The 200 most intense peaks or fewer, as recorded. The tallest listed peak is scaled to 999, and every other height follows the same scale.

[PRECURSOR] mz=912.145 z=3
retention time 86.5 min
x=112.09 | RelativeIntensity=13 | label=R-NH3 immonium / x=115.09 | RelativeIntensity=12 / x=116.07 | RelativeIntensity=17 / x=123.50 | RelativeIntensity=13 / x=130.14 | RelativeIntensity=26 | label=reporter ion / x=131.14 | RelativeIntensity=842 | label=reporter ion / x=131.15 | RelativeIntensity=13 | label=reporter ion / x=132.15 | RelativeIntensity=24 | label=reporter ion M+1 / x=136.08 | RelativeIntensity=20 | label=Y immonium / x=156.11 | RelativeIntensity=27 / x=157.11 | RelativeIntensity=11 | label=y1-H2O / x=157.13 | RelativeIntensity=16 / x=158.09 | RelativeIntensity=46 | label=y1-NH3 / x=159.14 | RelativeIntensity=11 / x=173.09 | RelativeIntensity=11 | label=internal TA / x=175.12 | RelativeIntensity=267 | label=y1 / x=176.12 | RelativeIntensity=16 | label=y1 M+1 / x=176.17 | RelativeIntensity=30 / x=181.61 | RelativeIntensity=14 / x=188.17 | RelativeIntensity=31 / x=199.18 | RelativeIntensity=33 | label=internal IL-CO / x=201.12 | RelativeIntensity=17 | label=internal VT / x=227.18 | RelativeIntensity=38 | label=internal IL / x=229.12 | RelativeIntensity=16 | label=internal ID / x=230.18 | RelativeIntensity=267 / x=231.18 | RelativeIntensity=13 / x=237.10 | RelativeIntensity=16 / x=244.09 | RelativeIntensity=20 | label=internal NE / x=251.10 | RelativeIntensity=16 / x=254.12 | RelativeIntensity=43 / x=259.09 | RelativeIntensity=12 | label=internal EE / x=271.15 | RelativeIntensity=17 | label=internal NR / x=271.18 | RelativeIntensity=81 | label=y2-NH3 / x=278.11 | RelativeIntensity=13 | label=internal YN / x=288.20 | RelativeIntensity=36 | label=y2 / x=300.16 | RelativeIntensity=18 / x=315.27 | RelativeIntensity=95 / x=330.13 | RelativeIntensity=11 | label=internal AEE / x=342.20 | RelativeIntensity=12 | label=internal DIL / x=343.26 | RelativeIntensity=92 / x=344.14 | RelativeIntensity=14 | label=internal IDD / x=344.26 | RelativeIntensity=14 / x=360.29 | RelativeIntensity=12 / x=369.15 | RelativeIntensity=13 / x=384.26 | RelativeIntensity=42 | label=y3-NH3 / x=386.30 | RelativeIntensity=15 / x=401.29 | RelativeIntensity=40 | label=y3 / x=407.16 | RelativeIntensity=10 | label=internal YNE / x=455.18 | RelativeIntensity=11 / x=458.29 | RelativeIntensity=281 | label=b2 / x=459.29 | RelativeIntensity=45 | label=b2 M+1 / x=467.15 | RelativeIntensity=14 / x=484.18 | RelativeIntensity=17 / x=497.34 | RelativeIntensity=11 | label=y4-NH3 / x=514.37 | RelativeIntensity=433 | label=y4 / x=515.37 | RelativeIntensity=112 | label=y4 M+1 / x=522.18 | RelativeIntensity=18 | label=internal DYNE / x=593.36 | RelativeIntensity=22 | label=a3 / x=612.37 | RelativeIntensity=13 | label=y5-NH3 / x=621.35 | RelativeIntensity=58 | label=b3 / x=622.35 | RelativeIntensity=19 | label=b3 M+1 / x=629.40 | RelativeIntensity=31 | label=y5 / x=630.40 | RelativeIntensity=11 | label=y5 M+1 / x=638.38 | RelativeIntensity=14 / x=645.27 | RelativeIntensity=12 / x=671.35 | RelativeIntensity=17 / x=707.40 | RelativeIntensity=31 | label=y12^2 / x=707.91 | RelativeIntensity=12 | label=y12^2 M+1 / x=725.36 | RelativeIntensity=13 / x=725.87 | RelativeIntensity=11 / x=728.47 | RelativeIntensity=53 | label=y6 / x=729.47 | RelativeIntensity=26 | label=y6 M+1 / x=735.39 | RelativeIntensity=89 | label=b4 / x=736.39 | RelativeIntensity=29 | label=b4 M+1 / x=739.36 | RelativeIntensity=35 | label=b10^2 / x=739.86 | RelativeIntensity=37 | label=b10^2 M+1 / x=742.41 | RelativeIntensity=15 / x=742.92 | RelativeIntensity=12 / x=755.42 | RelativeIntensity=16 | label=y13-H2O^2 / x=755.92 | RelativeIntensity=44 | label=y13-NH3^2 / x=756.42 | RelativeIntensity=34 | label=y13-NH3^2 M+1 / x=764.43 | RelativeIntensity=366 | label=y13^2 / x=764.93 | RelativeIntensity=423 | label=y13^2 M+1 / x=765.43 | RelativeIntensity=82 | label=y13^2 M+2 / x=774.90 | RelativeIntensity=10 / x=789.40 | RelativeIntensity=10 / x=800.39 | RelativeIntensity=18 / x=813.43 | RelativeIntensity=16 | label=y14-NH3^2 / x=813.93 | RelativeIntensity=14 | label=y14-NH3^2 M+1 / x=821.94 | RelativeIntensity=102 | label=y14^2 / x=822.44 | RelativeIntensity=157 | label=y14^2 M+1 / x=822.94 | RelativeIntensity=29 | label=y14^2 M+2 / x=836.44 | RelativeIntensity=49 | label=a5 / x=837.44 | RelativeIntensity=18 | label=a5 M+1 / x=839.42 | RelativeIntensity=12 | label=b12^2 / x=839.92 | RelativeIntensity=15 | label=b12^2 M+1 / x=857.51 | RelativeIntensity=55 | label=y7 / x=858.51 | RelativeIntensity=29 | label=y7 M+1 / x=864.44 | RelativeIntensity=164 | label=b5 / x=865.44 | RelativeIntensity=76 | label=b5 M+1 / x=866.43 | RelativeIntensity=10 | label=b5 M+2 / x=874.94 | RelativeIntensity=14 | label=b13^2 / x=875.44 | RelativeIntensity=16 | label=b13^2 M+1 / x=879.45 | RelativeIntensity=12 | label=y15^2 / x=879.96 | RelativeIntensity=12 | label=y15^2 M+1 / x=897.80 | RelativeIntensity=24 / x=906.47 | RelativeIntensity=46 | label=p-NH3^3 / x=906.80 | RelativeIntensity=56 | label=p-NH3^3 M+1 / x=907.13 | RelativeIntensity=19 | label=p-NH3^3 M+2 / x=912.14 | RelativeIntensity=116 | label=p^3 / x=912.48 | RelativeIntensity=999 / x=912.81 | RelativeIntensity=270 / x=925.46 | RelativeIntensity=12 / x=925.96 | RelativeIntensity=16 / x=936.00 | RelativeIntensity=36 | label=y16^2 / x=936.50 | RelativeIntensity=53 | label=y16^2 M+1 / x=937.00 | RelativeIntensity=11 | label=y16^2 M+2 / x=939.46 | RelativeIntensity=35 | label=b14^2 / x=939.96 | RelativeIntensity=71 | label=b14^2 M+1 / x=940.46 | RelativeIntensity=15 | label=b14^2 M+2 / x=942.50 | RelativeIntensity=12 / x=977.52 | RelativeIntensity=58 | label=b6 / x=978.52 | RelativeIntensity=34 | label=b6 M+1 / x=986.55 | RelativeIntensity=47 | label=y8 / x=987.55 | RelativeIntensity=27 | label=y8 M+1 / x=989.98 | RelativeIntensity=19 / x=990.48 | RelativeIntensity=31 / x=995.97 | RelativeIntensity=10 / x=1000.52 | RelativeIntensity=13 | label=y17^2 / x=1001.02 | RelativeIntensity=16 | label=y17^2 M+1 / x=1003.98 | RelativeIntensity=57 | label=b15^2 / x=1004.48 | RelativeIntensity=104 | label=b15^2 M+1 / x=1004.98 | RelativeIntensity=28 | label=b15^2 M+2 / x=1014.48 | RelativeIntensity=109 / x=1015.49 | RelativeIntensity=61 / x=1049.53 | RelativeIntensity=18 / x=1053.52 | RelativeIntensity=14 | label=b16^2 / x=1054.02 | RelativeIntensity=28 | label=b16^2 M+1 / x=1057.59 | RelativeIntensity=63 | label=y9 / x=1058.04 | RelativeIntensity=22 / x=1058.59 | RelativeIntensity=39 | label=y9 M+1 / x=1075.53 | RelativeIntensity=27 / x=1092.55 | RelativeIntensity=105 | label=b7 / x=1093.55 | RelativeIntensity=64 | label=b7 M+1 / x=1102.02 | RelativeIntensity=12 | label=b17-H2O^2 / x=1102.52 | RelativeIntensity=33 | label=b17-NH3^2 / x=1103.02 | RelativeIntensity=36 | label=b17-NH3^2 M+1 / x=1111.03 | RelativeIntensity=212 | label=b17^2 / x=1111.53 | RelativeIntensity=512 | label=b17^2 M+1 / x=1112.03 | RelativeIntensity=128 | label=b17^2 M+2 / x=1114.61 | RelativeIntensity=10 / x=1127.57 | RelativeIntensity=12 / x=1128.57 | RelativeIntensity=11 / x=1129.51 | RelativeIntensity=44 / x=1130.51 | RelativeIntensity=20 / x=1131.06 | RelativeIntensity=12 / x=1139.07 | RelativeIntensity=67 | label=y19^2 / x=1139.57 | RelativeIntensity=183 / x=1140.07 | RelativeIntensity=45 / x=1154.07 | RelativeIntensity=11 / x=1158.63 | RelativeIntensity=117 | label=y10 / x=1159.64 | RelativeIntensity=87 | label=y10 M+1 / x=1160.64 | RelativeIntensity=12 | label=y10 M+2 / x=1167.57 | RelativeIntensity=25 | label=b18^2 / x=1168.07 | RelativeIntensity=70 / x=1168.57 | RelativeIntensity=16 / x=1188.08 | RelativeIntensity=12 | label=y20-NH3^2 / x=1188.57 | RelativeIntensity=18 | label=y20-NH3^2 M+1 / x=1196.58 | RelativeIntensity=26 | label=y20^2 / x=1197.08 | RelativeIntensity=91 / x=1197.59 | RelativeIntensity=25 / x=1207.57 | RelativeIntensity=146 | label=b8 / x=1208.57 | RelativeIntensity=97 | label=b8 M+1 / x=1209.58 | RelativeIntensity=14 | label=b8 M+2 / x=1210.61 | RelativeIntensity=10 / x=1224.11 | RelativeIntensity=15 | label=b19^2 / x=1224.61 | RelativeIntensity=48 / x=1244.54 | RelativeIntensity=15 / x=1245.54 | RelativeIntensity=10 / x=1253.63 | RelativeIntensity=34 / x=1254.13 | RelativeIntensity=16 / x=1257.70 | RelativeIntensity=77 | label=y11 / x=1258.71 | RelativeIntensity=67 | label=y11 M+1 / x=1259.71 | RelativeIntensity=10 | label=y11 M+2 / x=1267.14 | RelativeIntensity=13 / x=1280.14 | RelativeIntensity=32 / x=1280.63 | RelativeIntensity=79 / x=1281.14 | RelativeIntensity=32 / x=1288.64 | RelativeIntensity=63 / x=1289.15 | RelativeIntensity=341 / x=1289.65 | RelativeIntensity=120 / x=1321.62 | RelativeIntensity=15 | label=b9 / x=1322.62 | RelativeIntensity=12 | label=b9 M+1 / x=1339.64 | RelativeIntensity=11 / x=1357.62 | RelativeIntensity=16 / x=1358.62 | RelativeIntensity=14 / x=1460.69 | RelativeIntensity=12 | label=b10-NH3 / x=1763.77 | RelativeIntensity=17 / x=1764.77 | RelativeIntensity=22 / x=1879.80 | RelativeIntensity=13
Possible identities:
  (tmt)-IDYNEIDDNRVTAEEVDILLR, 0.99
Elemental formula: C115[13C]4H193N30[15N]O42
Monoisotopic mass: 2733.4024 Da
Share of listed intensity explained: 66%
Bond coverage: 20 of 20
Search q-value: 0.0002
Protein match: Anaerobic glycerol-3-phosphate dehydrogenase subunit A (glpA, P0A9C1)
Position in protein: 273-293
Taxon: Escherichia coli

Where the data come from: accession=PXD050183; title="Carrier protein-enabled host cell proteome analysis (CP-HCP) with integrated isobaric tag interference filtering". The analysed material came from Escherichia coli. Enzyme used for proteolysis: trypsin. Spectra were recorded on Orbitrap Fusion using HCD fragmentation.